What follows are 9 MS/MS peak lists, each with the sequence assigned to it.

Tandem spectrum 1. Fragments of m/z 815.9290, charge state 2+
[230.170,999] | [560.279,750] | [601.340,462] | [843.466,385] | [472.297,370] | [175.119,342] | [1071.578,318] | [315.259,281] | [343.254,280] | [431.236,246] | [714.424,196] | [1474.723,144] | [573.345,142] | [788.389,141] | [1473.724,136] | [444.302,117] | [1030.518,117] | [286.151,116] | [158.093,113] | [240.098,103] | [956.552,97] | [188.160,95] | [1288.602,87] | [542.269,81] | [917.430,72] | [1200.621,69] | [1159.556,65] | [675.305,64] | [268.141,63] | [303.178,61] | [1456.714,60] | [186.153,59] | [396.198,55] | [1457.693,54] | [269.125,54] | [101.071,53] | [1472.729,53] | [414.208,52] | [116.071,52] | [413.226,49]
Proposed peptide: [+229.1629]-LEELELDEQQR
Confidence: 99%
Ion assignments: [(101.071, "imm. Q"), (158.093, "y1-NH3"), (175.119, "y1"), (230.170, "cleaved tag"), (286.151, "y2-NH3"), (303.178, "y2"), (315.259, "a1"), (343.254, "b1"), (413.226, "y3-H2O"), (414.208, "y3-NH3"), (431.236, "y3"), (444.302, "a2"), (472.297, "b2"), (542.269, "y4-H2O"), (560.279, "y4"), (573.345, "a3"), (601.340, "b3"), (675.305, "y5"), (714.424, "b4"), (788.389, "y6"), (843.466, "b5"), (917.430, "y7"), (956.552, "b6"), (1030.518, "y8"), (1071.578, "b7"), (1159.556, "y9"), (1200.621, "b8"), (1288.602, "y10")]

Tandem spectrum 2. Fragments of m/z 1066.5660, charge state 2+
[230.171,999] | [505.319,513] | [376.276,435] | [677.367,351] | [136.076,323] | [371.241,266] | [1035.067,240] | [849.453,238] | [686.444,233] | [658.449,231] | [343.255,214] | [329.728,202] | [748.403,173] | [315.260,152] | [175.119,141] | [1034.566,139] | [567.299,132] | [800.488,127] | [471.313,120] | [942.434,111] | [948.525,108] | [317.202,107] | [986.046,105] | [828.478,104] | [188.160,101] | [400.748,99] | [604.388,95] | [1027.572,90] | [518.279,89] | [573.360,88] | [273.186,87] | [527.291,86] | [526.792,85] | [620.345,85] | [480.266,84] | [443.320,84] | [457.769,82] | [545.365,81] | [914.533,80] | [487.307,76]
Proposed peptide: [+229.1629]-LQQTQAQVEEVVDIM[+15.9949]R
Confidence: 90%
Ion assignments: [(175.119, "y1"), (230.171, "cleaved tag"), (315.260, "a1"), (343.255, "b1"), (371.241, "y3-CH4SO"), (443.320, "a2"), (471.313, "b2"), (748.403, "y6"), (800.488, "a5"), (828.478, "b5"), (1027.572, "b7"), (1034.566, "prec-CH4SO++"), (1035.067, "prec-CH4SO++ M+1")]

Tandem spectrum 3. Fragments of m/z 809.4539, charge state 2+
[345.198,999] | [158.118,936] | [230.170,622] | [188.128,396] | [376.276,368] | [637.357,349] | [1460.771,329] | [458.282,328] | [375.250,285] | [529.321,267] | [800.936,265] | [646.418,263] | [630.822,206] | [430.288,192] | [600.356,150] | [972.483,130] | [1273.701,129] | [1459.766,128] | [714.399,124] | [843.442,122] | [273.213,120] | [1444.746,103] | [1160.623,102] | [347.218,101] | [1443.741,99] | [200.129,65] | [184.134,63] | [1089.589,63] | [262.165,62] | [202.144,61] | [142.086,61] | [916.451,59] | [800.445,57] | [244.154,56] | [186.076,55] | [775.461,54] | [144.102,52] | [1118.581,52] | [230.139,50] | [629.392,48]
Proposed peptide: [+229.1629]-DIAANEENRK[+229.1629]
Confidence: 99%
Ion assignments: [(230.170, "cleaved tag"), (345.198, "b1"), (376.276, "y1"), (430.288, "a2"), (458.282, "b2"), (529.321, "b3"), (600.356, "b4"), (629.392, "y3-NH3"), (637.357, "y9++"), (646.418, "y3"), (714.399, "b5"), (775.461, "y4"), (800.445, "prec-H2O++"), (800.936, "prec-NH3++"), (843.442, "b6"), (972.483, "b7"), (1089.589, "y7"), (1160.623, "y8"), (1273.701, "y9")]

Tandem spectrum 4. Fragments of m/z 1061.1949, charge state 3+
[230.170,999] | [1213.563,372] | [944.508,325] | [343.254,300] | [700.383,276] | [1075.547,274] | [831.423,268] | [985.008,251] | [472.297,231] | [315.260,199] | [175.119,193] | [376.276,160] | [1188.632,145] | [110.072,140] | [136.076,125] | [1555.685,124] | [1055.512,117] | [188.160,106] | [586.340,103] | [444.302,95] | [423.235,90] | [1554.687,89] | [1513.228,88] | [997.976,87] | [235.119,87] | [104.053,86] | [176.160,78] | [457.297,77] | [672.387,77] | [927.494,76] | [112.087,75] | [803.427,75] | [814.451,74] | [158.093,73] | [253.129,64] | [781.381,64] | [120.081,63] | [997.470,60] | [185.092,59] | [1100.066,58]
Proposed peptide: [+229.1629]-LENNMLMLPSVRPEDAGTYVC[+57.0215]TATNR
Confidence: 90%
Ion assignments: [(104.053, "imm. M"), (112.087, "imm. R-NH3"), (136.076, "imm. Y"), (158.093, "y1-NH3"), (175.119, "y1"), (185.092, "int PS"), (230.170, "cleaved tag"), (315.260, "a1"), (343.254, "b1"), (444.302, "a2"), (472.297, "b2"), (586.340, "b3"), (672.387, "a4"), (700.383, "b4"), (803.427, "a5"), (814.451, "b12++"), (831.423, "b5"), (927.494, "b14++"), (944.508, "b6"), (985.008, "b15++"), (997.470, "y18++"), (997.976, "y18++ M+1"), (1055.512, "prec-NH3+++"), (1075.547, "b7"), (1188.632, "b8"), (1213.563, "y11"), (1554.687, "y14"), (1555.685, "y14 M+1")]

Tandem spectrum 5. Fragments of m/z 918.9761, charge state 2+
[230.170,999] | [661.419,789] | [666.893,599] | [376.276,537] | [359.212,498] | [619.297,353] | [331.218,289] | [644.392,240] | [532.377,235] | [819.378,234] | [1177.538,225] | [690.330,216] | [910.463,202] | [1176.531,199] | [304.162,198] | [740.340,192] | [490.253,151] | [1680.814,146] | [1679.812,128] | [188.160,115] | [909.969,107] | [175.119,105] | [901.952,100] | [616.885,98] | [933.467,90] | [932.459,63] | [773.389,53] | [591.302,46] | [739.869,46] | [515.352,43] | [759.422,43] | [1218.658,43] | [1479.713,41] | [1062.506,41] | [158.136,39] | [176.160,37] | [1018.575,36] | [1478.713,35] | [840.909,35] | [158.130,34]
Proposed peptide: [+229.1629]-EMEAELEDERK[+229.1629]
Confidence: 99%
Ion assignments: [(230.170, "cleaved tag"), (331.218, "a1"), (359.212, "b1"), (376.276, "y1"), (490.253, "b2"), (515.352, "y2-NH3"), (532.377, "y2"), (591.302, "a3"), (619.297, "b3"), (644.392, "y3-NH3"), (661.419, "y3"), (690.330, "b4"), (739.869, "y10++"), (759.422, "y4-NH3"), (819.378, "b5"), (909.969, "prec-H2O++"), (910.463, "prec-NH3++"), (932.459, "b6"), (1018.575, "y6"), (1176.531, "b8"), (1177.538, "b8 M+1"), (1218.658, "y8")]

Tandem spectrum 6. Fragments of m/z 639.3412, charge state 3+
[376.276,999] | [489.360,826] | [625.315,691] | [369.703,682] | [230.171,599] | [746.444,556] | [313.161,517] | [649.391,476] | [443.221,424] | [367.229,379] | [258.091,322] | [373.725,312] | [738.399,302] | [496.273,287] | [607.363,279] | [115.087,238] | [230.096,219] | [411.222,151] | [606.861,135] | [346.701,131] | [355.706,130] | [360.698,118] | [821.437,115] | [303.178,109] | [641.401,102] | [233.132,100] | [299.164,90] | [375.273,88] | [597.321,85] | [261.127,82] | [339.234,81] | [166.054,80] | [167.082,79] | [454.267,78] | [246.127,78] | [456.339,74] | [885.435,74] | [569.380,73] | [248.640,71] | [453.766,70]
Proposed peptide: [+229.1629]-HEELM[+15.9949]LGDPC[+57.0215]LK[+229.1629]
Confidence: 99%
Ion assignments: [(230.096, "int PC[+57.0215]-CO"), (230.171, "cleaved tag"), (233.132, "int LM[+15.9949]-CO"), (248.640, "b2++"), (258.091, "int PC[+57.0215]"), (261.127, "int LM[+15.9949]"), (313.161, "b3++"), (339.234, "a1"), (360.698, "b4-H2O++"), (367.229, "b1"), (369.703, "b4++"), (373.725, "y4++"), (376.276, "y1"), (443.221, "b5++"), (489.360, "y2"), (496.273, "b2"), (597.321, "a3"), (625.315, "b3"), (649.391, "y3"), (738.399, "b4"), (746.444, "y4"), (821.437, "b5-CH4SO"), (885.435, "b5")]

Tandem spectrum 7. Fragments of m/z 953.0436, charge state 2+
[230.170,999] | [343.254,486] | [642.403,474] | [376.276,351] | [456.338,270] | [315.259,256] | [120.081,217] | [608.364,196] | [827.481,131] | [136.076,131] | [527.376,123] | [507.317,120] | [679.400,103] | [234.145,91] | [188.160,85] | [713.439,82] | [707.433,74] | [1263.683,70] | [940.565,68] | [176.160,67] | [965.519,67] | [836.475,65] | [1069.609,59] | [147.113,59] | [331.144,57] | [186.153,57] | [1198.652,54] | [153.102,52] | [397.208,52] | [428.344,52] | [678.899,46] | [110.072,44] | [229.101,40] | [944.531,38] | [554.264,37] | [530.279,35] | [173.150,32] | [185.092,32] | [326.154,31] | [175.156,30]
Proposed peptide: [+229.1629]-LLADANLEEVTMK[+229.1629]
Confidence: 99%
Ion assignments: [(230.170, "cleaved tag"), (315.259, "a1"), (343.254, "b1"), (376.276, "y1"), (428.344, "a2"), (456.338, "b2"), (507.317, "y2"), (527.376, "b3"), (608.364, "y3"), (642.403, "b4"), (707.433, "y4"), (713.439, "b5"), (827.481, "b6"), (836.475, "y5"), (940.565, "b7"), (944.531, "prec-NH3++"), (965.519, "y6"), (1069.609, "b8"), (1198.652, "b9"), (1263.683, "y9")]

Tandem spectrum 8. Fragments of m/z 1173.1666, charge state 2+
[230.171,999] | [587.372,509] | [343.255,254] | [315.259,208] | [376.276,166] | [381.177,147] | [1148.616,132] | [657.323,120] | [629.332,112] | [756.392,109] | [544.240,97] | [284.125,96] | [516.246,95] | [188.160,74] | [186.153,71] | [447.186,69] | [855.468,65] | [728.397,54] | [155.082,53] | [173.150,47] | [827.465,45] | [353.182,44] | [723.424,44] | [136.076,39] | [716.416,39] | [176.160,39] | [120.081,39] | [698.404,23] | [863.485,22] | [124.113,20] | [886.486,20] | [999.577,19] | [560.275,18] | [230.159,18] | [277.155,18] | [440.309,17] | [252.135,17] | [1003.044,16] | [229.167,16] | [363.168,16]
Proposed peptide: [+229.1629]-LPPGEYIVVPSTFEPNK[+229.1629]
Confidence: 99%
Ion assignments: [(120.081, "imm. F"), (136.076, "imm. Y"), (230.171, "cleaved tag"), (252.135, "int PPG"), (284.125, "int PGE"), (315.259, "a1"), (343.255, "b1"), (376.276, "y1"), (381.177, "int PPGE"), (440.309, "b2"), (447.186, "int PGEY"), (544.240, "int PPGEY"), (560.275, "int PGEYI"), (587.372, "y3"), (657.323, "int PPGEYI"), (698.404, "y4-H2O"), (716.416, "y4"), (723.424, "b5"), (863.485, "y5"), (886.486, "b6"), (999.577, "b7"), (1148.616, "y8")]

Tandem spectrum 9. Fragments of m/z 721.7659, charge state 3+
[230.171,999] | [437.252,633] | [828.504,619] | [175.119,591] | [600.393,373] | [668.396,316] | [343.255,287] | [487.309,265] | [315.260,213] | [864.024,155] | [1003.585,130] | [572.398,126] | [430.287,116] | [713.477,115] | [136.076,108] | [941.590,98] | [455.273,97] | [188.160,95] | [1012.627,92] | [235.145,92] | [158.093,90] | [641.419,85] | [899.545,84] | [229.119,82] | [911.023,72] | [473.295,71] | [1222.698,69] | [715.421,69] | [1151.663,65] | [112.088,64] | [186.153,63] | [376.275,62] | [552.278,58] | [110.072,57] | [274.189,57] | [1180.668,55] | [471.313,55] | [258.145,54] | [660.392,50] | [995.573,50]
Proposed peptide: [+229.1629]-LSGLLDLALEK[+229.1629]DYVR
Confidence: 99%
Ion assignments: [(112.088, "imm. R-NH3"), (136.076, "imm. Y"), (158.093, "y1-NH3"), (175.119, "y1"), (229.119, "int LD"), (230.171, "cleaved tag"), (258.145, "int SGL"), (274.189, "y2"), (315.260, "a1"), (343.255, "b1"), (430.287, "b2"), (437.252, "y3"), (455.273, "y5++"), (473.295, "int K[+229.1629]D"), (487.309, "b3"), (552.278, "y4"), (572.398, "a4"), (600.393, "b4"), (668.396, "y9++"), (713.477, "b5"), (715.421, "int LEK[+229.1629]D"), (828.504, "b6"), (864.024, "b12++"), (911.023, "y14++"), (941.590, "b7"), (1012.627, "b8"), (1151.663, "y7"), (1222.698, "y8")]

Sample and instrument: The sample is from Mus musculus. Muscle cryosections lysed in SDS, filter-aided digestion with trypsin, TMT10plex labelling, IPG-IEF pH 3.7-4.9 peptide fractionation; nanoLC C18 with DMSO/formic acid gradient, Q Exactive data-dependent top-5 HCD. The protease here was trypsin. Instrument = Q Exactive; fragmentation = HCD.